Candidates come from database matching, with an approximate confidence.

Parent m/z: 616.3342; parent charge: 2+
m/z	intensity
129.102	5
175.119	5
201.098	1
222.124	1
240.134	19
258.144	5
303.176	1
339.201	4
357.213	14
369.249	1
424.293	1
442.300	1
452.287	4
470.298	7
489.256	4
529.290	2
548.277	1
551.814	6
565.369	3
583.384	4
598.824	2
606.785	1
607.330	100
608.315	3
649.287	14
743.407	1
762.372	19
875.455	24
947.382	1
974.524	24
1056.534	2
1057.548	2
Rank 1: EKVILC[Carbamidomethyl]WQR, 99%
Elemental formula: C55H90N16O14S
Monoisotopic mass: 1230.6543 Da
Matched intensity: 92%
Fragment ions:
129.102	5	n/a
175.119	5	y1+
201.098	1	n/a
222.124	1	n/a
240.134	19	b2-H2O+
258.144	5	b2+
303.176	1	y2+
339.201	4	b3-H2O+
357.213	14	b3+
369.249	1	n/a
424.293	1	n/a
442.300	1	a4+
452.287	4	b4-H2O+
470.298	7	b4+
489.256	4	y3+
529.290	2	n/a
548.277	1	n/a
551.814	6	y8++
565.369	3	b5-H2O+
583.384	4	b5+
598.824	2	n/a
606.785	1	n/a
607.330	100	precursor-H2O++
608.315	3	n/a
649.287	14	y4+
743.407	1	b6+
762.372	19	y5+
875.455	24	y6+
947.382	1	n/a
974.524	24	y7+
1056.534	2	n/a
1057.548	2	b8+

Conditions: Experimental condition: run type: standard. Note that fragmentation was by HCD. Origin: chemical peptide synthesis.